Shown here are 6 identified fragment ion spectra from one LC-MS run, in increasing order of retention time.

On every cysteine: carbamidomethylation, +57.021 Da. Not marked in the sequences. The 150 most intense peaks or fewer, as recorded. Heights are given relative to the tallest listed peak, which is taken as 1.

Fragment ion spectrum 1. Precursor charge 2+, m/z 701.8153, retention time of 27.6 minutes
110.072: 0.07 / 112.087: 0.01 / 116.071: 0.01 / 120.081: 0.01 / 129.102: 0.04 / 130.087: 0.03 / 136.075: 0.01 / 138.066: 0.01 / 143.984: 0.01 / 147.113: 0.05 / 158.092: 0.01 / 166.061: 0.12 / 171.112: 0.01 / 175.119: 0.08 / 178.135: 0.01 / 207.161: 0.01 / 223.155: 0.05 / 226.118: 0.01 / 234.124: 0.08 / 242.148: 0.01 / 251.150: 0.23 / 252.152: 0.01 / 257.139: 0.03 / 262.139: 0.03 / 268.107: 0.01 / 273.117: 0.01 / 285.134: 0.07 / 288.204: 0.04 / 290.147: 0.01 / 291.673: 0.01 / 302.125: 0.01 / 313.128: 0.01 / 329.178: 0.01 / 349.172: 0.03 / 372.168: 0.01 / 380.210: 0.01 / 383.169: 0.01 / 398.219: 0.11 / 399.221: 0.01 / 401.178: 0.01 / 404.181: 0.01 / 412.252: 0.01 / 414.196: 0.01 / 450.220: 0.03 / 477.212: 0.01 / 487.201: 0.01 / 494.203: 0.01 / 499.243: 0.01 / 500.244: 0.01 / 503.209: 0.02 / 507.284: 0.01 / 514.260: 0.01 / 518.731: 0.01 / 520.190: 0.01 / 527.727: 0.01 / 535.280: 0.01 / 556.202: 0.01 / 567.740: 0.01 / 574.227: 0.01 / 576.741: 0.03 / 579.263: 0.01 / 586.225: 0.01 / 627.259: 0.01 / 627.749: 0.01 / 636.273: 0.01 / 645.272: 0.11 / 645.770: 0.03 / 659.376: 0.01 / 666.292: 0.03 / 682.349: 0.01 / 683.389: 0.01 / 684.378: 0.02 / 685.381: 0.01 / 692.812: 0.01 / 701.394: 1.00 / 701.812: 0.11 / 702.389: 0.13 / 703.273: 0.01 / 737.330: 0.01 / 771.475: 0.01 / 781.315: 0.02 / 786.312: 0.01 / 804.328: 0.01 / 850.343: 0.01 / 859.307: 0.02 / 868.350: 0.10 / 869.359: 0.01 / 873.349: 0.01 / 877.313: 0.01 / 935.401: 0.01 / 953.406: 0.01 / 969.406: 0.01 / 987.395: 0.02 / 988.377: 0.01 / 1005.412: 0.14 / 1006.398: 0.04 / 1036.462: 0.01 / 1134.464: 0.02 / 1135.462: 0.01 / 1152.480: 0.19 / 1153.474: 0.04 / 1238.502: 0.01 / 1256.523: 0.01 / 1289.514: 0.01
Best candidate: IHFHSDSETSDK (prob. 99%)
Annotation:
- 110.07: imm H
- 120.08: imm F
- 129.10: y1-H2O
- 130.09: y1-NH3
- 147.11: y1
- 223.16: a2
- 251.15: b2
- 252.15: b2 iso1
- 257.14: internal HF-CO
- 262.14: y2
- 285.13: internal HF
- 349.17: y3
- 372.17: internal FHS
- 380.21: b3-H2O
- 398.22: b3
- 399.22: b3 iso1
- 450.22: y4
- 477.21: b8++
- 494.20: y9-H2O++
- 503.21: y9++
- 507.28: a4
- 518.73: b9-H2O++
- 527.73: b9++
- 535.28: b4
- 567.74: y10-H2O++
- 576.74: y10++
- 579.26: y5
- 636.27: y11-H2O++
- 645.27: y11++
- 645.77: y11++ iso1
- 666.29: y6
- 692.81: precursor-H2O++
- 701.81: precursor++
- 737.33: b6
- 781.32: y7
- 850.34: y8-H2O
- 868.35: y8
- 869.36: y8 iso1
- 935.40: b8-H2O
- 953.41: b8
- 987.40: y9-H2O
- 988.38: y9-NH3
- 1005.41: y9
- 1036.46: b9-H2O
- 1134.46: y10-H2O
- 1135.46: y10-H2O iso1
- 1152.48: y10
- 1153.47: y10 iso1
- 1238.50: b11-H2O
- 1256.52: b11

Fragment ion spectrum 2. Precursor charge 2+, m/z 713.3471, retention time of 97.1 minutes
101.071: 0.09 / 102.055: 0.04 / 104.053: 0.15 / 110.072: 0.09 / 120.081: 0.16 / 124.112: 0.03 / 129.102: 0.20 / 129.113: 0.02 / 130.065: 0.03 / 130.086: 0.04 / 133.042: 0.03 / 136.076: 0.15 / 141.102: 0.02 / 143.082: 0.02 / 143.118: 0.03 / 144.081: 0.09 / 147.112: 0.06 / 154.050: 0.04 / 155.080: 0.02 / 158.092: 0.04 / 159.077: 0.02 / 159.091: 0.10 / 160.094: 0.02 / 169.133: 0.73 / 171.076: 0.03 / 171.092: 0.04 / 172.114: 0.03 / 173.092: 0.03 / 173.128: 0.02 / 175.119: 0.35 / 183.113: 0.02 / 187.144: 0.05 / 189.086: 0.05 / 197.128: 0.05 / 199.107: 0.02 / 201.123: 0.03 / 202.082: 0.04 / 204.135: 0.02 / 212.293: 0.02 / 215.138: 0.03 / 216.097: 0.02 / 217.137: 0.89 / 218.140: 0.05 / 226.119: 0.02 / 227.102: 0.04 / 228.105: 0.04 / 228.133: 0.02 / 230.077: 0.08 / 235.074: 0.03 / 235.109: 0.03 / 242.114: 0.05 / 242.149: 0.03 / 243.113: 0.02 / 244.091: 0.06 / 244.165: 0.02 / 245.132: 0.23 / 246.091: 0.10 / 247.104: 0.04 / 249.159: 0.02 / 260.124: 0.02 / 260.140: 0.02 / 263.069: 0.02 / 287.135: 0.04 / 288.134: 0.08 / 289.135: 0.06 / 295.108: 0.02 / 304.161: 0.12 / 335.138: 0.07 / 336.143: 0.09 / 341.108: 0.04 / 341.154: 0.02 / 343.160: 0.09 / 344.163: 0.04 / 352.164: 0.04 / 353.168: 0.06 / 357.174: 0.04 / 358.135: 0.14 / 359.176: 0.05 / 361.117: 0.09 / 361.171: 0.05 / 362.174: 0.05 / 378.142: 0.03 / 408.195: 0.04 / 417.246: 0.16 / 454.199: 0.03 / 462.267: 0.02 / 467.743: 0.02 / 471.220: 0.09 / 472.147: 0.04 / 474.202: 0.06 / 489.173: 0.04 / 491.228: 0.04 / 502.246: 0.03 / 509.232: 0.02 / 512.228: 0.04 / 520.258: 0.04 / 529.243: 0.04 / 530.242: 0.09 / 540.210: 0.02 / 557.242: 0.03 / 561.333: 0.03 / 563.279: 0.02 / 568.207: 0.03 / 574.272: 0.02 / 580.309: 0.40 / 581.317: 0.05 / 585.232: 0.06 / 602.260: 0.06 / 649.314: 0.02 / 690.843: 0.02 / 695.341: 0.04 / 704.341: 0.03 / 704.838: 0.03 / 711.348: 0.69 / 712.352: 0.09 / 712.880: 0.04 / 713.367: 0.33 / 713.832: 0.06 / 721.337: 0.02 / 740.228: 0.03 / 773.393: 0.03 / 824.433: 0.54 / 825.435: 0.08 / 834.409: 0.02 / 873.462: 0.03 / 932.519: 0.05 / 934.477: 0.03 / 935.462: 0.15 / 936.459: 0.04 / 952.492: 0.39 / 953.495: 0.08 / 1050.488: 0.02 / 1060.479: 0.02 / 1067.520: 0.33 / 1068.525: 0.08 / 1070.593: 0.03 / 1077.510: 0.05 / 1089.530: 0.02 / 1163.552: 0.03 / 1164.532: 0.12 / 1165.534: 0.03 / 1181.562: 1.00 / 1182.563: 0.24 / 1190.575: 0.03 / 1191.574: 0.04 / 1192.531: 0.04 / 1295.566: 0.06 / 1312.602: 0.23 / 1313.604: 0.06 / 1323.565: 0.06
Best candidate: IMNDQLMYLER (prob. 99%)
Annotation:
- 101.07: imm Q
- 102.06: imm E
- 104.05: imm M
- 129.11: imm R
- 136.08: imm Y
- 158.09: y1-NH3
- 175.12: y1
- 202.08: internal ND-CO
- 216.10: internal DQ-CO
- 217.14: a2
- 218.14: a2 iso1
- 230.08: internal ND
- 242.15: internal QL
- 244.09: internal DQ
- 245.13: b2
- 246.09: internal MN
- 287.14: y2-NH3
- 295.11: internal MY
- 304.16: y2
- 357.17: internal DQL
- 358.14: internal NDQ
- 359.18: b3
- 361.12: internal MND
- 408.20: internal LMY
- 417.25: y3
- 467.74: y7-H2O++
- 471.22: internal NDQL
- 474.20: b4
- 489.17: internal MNDQ
- 563.28: y4-NH3
- 580.31: y4
- 581.32: y4 iso1
- 585.23: b5-NH3
- 602.26: b5
- 704.34: precursor-H2O++
- 704.84: precursor-H2O++ iso1
- 711.35: y5
- 712.35: y5 iso1
- 824.43: y6
- 825.44: y6 iso1
- 934.48: y7-H2O
- 935.46: y7-NH3
- 936.46: y7-NH3 iso1
- 952.49: y7
- 953.50: y7 iso1
- 1050.49: y8-NH3
- 1067.52: y8
- 1068.53: y8 iso1
- 1163.55: y9-H2O
- 1164.53: y9-NH3
- 1165.53: y9-NH3 iso1
- 1181.56: y9
- 1182.56: y9 iso1
- 1295.57: y10-NH3
- 1312.60: y10
- 1313.60: y10 iso1

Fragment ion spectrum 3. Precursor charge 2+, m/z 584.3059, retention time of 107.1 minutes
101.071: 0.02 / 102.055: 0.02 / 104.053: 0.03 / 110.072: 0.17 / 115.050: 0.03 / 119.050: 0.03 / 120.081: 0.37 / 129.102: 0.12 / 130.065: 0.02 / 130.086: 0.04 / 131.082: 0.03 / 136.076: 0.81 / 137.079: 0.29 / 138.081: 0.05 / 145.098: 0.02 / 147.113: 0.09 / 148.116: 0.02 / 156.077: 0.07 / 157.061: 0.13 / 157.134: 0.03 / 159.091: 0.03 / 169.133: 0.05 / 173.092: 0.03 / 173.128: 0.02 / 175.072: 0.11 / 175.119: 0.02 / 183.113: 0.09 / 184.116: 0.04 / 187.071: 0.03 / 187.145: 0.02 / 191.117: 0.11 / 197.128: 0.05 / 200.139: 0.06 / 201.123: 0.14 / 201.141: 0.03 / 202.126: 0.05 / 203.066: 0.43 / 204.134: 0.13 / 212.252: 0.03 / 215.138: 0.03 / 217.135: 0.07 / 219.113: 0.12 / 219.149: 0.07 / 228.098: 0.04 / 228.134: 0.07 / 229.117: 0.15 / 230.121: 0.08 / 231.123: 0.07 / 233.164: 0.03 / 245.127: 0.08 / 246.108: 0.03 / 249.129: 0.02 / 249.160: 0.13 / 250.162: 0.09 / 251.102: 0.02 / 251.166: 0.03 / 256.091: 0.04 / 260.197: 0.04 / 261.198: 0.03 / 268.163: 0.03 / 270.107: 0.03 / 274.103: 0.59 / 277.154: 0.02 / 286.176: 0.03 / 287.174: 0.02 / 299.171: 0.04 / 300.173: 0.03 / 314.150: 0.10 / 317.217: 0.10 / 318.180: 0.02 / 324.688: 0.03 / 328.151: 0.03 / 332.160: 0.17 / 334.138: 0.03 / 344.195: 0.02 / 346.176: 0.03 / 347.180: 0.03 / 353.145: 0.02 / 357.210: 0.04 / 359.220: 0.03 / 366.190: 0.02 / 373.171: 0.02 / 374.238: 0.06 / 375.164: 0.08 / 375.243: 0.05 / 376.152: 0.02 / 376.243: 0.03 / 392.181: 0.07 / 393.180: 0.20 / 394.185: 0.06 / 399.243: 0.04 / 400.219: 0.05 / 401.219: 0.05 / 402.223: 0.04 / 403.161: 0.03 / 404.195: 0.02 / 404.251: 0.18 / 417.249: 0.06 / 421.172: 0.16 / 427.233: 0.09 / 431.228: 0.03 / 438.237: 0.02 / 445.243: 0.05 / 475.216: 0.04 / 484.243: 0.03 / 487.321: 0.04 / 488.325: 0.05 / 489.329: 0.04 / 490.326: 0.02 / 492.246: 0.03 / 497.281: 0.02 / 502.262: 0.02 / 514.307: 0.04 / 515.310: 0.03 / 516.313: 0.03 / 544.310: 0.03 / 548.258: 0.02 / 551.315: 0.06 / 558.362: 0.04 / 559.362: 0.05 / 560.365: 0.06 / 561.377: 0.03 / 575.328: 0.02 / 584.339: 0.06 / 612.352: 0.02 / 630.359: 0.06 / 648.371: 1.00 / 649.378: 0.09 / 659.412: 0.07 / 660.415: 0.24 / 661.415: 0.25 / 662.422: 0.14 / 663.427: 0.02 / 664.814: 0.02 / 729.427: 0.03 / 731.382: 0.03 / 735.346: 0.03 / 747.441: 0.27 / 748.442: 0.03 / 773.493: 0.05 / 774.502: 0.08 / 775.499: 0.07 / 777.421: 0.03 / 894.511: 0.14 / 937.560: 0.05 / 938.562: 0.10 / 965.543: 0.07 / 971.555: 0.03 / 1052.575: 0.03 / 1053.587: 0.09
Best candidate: SDAFVPFSIGK (prob. 99%)
Annotation:
- 120.08: imm F
- 129.10: y1-H2O
- 130.09: y1-NH3
- 147.11: y1
- 148.12: y1 iso1
- 169.13: internal VP-CO
- 173.13: internal SI-CO
- 175.07: a2
- 183.11: internal SI-H2O
- 187.07: internal DA
- 191.12: internal AF-CO
- 197.13: internal VP
- 201.12: internal SI
- 202.13: internal SI iso1
- 203.07: b2
- 204.13: y2
- 217.14: internal PF-CO
- 219.11: internal AF
- 245.13: internal PF
- 246.11: a3
- 256.09: b3-H2O
- 274.10: b3
- 314.15: internal PFS-H2O
- 317.22: y3
- 318.18: internal AFV
- 324.69: y6++
- 332.16: internal PFS
- 334.14: internal DAF
- 344.20: internal FVP
- 403.16: b4-H2O
- 404.25: y4
- 421.17: b4
- 431.23: internal VPFS
- 445.24: internal PFSI
- 502.26: internal PFSIG
- 551.32: y5
- 630.36: y6-H2O
- 648.37: y6
- 649.38: y6 iso1
- 729.43: y7-H2O
- 747.44: y7
- 748.44: y7 iso1
- 894.51: y8
- 965.54: y9

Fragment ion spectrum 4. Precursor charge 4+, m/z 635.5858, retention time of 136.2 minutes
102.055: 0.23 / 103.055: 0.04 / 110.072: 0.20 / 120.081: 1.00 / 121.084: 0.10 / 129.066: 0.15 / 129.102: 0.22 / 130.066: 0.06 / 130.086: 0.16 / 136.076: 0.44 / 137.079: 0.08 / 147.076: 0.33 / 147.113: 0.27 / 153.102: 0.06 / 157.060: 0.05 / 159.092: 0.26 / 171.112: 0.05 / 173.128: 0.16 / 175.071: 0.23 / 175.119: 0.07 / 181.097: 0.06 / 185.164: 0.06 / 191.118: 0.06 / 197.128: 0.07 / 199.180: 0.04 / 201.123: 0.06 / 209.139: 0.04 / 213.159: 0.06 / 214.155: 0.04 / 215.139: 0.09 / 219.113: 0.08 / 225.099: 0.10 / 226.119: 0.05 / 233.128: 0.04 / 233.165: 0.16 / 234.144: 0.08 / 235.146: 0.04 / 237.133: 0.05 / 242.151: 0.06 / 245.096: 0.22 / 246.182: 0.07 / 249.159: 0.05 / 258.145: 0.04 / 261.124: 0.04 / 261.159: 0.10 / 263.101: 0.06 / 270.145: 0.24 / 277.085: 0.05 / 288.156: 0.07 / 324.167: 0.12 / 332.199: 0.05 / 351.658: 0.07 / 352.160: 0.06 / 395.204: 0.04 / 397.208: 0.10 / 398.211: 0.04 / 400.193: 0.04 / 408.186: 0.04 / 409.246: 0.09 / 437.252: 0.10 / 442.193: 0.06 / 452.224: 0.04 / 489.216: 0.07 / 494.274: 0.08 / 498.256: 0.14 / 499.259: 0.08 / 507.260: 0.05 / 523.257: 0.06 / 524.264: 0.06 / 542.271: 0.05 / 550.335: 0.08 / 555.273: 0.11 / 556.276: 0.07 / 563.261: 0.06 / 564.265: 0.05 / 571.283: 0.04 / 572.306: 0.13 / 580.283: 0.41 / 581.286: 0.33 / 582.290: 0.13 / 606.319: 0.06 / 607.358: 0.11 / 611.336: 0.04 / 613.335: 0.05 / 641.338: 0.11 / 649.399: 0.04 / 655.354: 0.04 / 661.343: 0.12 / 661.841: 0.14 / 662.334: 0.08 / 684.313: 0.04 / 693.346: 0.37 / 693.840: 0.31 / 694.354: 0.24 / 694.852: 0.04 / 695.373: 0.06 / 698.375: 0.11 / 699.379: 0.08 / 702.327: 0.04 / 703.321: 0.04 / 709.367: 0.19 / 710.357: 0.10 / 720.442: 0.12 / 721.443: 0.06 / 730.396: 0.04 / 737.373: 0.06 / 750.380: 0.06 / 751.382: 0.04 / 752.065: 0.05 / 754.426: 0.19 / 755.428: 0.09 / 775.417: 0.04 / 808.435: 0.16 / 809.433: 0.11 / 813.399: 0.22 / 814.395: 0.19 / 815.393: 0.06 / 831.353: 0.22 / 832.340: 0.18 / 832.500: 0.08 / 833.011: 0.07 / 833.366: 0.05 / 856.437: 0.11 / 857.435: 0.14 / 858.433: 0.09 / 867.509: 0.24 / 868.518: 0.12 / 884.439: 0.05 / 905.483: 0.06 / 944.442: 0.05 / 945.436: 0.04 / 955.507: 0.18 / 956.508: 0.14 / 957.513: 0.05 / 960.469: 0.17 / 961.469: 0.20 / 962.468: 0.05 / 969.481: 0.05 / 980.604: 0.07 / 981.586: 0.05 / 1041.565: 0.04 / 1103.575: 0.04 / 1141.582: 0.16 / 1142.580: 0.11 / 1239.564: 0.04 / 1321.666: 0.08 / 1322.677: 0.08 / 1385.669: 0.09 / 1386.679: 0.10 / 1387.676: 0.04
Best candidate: SSLFAVSHVLIPM(ox)WFVHYYVK (prob. 99%)
Annotation:
- 110.07: imm H
- 120.08: imm F
- 121.08: imm F iso1
- 129.10: y1-H2O
- 130.09: y1-NH3
- 136.08: imm Y
- 137.08: imm Y iso1
- 147.08: a2
- 147.11: y1
- 157.06: b2-H2O
- 159.09: imm W
- 175.07: b2
- 246.18: y2
- 258.15: internal AVS
- 288.16: b3
- 324.17: internal VSH
- 332.20: internal LFA
- 395.20: internal AVSH
- 409.25: y3
- 437.25: internal SHVL
- 563.26: internal VHYY
- 572.31: y4
- 661.34: y10-CH4SO++
- 661.84: y10-CH4SO++ iso1
- 693.35: y10++
- 709.37: y5
- 808.44: y6
- 809.43: y6 iso1
- 857.44: b15-H2O++
- 955.51: y7
- 956.51: y7 iso1
- 957.51: y7 iso2
- 1041.57: b10
- 1141.58: y8
- 1142.58: y8 iso1
- 1321.67: y10-CH4SO
- 1322.68: y10-CH4SO iso1
- 1385.67: y10
- 1386.68: y10 iso1
- 1387.68: y10 iso2
Probable second peptide in the scan: TPDQIM(ox)ELFDSITYSK/3 at m/z 635.31, with y2 234.14, y3 397.21, b4 442.19, y4 498.26, b5 555.27, y5 611.34, y6 698.38, y7 813.40, b7 831.35, b8 944.44, y8 960.47

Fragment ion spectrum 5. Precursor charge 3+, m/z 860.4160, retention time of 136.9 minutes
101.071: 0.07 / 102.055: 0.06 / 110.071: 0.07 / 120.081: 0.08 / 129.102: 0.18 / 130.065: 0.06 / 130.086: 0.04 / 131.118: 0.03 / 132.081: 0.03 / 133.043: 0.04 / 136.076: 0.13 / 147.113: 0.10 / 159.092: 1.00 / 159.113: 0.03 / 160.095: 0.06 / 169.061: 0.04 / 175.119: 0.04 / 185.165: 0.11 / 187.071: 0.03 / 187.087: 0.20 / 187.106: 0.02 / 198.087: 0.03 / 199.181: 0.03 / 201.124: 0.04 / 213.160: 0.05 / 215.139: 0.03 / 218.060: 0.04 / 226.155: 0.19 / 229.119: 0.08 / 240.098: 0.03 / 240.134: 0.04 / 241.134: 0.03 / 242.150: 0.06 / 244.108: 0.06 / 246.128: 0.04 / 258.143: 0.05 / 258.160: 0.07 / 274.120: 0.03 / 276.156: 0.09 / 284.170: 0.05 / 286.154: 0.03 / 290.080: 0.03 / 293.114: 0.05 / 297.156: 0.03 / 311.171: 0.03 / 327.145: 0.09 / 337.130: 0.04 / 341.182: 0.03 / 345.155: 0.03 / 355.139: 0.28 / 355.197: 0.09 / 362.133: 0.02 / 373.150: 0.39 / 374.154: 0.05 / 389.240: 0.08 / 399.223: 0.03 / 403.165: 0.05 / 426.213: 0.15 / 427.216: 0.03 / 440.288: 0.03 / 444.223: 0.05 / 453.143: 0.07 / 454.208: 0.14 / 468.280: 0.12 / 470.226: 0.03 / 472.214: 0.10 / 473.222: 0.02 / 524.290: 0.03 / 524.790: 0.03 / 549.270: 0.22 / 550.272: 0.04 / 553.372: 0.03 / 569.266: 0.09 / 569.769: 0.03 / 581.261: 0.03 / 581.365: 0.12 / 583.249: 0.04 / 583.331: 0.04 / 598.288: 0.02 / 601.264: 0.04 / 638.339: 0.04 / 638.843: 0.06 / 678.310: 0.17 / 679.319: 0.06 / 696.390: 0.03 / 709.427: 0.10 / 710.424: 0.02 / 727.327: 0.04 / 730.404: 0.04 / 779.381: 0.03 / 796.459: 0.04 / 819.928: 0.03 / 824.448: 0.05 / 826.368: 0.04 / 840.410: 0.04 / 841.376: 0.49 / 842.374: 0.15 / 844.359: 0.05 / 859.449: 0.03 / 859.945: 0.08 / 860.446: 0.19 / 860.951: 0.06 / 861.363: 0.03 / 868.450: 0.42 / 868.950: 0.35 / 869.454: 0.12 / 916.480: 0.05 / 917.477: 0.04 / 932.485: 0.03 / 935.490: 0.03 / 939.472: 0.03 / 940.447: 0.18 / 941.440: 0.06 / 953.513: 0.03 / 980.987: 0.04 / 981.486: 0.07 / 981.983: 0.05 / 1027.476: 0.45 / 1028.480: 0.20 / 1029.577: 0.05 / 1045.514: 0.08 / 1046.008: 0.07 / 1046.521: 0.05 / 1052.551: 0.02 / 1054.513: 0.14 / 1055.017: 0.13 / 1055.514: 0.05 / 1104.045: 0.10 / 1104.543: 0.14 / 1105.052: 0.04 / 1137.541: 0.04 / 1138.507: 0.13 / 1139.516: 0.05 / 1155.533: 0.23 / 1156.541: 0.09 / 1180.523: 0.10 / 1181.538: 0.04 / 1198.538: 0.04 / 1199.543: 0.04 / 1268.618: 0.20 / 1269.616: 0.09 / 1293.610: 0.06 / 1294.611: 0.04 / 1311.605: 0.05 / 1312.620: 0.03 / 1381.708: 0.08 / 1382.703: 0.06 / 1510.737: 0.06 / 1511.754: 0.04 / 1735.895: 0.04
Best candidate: EGWVEQDPKEILQSVYECIEK (prob. 99%)
Annotation:
- 101.07: imm Q
- 102.06: a1
- 129.10: y1-H2O
- 130.09: y1-NH3
- 133.04: imm C(cam)
- 136.08: imm Y
- 147.11: y1
- 159.09: imm W
- 159.11: internal SV-CO
- 160.10: imm W iso1
- 169.06: b2-H2O
- 187.07: b2
- 187.11: internal SV
- 201.12: internal VE-CO
- 226.16: internal PK
- 229.12: internal VE
- 242.15: internal LQ
- 244.11: internal GW
- 246.13: internal CI-CO
- 258.14: y2-H2O
- 258.16: internal WV-CO
- 274.12: internal CI
- 276.16: y2
- 286.15: internal WV
- 290.08: internal EC
- 293.11: internal YE
- 341.18: internal DPK
- 345.16: a3
- 355.14: b3-H2O
- 355.20: internal PKE
- 373.15: b3
- 374.15: b3 iso1
- 389.24: y3
- 403.17: internal ECI
- 444.22: a4
- 453.14: internal YEC
- 454.21: b4-H2O
- 468.28: internal PKEI
- 470.23: internal DPKE
- 472.21: b4
- 473.22: b4 iso1
- 549.27: y4
- 550.27: y4 iso1
- 569.27: y9-H2O++
- 569.77: y9-H2O++ iso1
- 581.37: internal PKEIL
- 583.25: b5-H2O
- 601.26: b5
- 678.31: y5
- 679.32: y5 iso1
- 709.43: internal PKEILQ
- 710.42: internal PKEILQ iso1
- 819.93: y13++
- 841.38: y6
- 842.37: y6 iso1
- 844.36: b7
- 868.45: y14++
- 868.95: y14++ iso1
- 869.45: y14++ iso2
- 940.45: y7
- 980.99: y16-H2O++
- 981.49: y16-NH3++
- 981.98: y16-NH3++ iso1
- 1027.48: y8
- 1028.48: y8 iso1
- 1045.51: y17-H2O++
- 1046.01: y17-H2O++ iso1
- 1054.51: y17++
- 1055.02: y17++ iso1
- 1055.51: y17++ iso2
- 1104.05: y18++
- 1104.54: y18++ iso1
- 1105.05: y18++ iso2
- 1137.54: y9-H2O
- 1138.51: y9-NH3
- 1139.52: y9-NH3 iso1
- 1155.53: y9
- 1156.54: y9 iso1
- 1180.52: b10-H2O
- 1198.54: b10
- 1199.54: b10 iso1
- 1268.62: y10
- 1269.62: y10 iso1
- 1293.61: b11-H2O
- 1294.61: b11-H2O iso1
- 1311.61: b11
- 1381.71: y11
- 1382.70: y11 iso1
- 1510.74: y12
- 1735.90: y14

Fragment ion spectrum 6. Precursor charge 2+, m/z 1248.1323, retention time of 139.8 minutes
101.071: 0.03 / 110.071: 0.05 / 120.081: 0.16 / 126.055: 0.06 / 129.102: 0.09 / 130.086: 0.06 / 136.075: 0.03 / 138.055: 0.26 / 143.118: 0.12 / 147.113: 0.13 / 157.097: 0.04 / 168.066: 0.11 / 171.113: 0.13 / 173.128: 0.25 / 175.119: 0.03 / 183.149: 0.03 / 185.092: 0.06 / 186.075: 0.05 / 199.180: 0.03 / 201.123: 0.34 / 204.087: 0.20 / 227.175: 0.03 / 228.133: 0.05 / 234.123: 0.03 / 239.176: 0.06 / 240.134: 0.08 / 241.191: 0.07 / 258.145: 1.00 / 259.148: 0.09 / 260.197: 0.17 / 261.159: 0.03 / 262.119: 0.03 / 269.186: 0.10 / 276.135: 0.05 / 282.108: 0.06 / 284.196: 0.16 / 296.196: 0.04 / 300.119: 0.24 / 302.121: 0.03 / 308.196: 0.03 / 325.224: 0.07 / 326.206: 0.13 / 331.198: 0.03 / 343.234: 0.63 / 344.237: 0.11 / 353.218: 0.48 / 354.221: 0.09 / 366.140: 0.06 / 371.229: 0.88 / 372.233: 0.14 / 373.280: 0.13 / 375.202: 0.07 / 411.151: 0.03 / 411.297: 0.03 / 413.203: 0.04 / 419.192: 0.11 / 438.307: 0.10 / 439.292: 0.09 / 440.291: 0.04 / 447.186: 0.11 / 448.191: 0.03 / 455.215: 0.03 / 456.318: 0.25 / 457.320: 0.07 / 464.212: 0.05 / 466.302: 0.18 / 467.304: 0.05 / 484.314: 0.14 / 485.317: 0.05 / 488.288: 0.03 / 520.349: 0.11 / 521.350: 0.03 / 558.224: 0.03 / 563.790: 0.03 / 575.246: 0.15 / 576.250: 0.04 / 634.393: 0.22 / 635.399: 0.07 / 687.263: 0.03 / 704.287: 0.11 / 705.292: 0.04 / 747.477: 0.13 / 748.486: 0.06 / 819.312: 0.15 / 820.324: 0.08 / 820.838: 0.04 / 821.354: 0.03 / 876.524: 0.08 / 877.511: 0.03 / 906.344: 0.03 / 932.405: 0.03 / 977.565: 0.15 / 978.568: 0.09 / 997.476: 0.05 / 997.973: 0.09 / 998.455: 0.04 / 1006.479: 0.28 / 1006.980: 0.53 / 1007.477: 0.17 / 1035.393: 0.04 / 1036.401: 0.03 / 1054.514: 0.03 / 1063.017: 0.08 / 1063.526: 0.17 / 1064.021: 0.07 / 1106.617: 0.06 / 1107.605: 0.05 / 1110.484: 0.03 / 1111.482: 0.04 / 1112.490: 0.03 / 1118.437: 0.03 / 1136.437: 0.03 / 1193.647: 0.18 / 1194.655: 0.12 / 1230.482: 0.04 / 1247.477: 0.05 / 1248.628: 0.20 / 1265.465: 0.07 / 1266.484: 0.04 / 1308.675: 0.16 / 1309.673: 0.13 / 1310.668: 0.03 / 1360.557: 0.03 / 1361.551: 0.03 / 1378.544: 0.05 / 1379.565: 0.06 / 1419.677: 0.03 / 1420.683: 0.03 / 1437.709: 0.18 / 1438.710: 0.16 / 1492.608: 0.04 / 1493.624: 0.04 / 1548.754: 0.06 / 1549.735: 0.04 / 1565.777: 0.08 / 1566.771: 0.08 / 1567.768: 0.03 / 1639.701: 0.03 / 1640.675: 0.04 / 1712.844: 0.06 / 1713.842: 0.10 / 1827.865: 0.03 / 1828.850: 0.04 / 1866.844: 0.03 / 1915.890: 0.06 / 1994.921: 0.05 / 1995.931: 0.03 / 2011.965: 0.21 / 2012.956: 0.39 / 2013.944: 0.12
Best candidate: SIGLLPSDFQEDSETEINFLLK (prob. 99%)
Annotation:
- 101.07: imm Q
- 120.08: imm F
- 129.10: y1-H2O
- 130.09: y1-NH3
- 143.12: internal IG-CO
- 147.11: y1
- 157.10: internal PS-CO
- 171.11: internal IG
- 173.13: a2
- 185.09: internal PS
- 199.18: internal LL-CO
- 201.12: b2
- 227.18: internal LL
- 228.13: internal IN
- 234.12: internal NF-CO
- 240.13: b3-H2O
- 258.15: b3
- 259.15: b3 iso1
- 260.20: y2
- 261.16: internal FL
- 262.12: internal NF
- 276.14: internal FQ
- 282.11: internal PSD-H2O
- 284.20: internal IGL
- 300.12: internal PSD
- 343.23: a4
- 344.24: a4 iso1
- 353.22: b4-H2O
- 354.22: b4-H2O iso1
- 371.23: b4
- 372.23: b4 iso1
- 373.28: y3
- 375.20: internal INF
- 413.20: internal LPSD
- 447.19: internal PSDF
- 448.19: internal PSDF iso1
- 456.32: a5
- 457.32: a5 iso1
- 466.30: b5-H2O
- 467.30: b5-H2O iso1
- 484.31: b5
- 485.32: b5 iso1
- 488.29: internal INFL
- 520.35: y4
- 521.35: y4 iso1
- 575.25: internal PSDFQ
- 576.25: internal PSDFQ iso1
- 634.39: y5
- 635.40: y5 iso1
- 704.29: internal PSDFQE
- 705.29: internal PSDFQE iso1
- 747.48: y6
- 748.49: y6 iso1
- 876.52: y7
- 977.57: y8
- 978.57: y8 iso1
- 997.48: y17-H2O++
- 997.97: y17-NH3++
- 1006.48: y17++
- 1006.98: y17++ iso1
- 1007.48: y17++ iso2
- 1054.51: y18-NH3++
- 1063.02: y18++
- 1063.53: y18++ iso1
- 1064.02: y18++ iso2
- 1106.62: y9
- 1193.65: y10
- 1194.66: y10 iso1
- 1308.68: y11
- 1309.67: y11 iso1
- 1310.67: y11 iso2
- 1437.71: y12
- 1438.71: y12 iso1
- 1548.75: y13-NH3
- 1565.78: y13
- 1566.77: y13 iso1
- 1567.77: y13 iso2
- 1712.84: y14
- 1713.84: y14 iso1
- 1827.87: y15
- 1994.92: y17-NH3
- 1995.93: y17-NH3 iso1
- 2011.97: y17
- 2012.96: y17 iso1
- 2013.94: y17 iso2

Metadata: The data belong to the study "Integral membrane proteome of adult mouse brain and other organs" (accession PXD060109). The sample was prepared from Mus musculus. Recorded for this sample: genotype: wild type; material: kidney; extract: integral membrane fraction (carbonate-extracted); time: adult. Digestion: trypsin.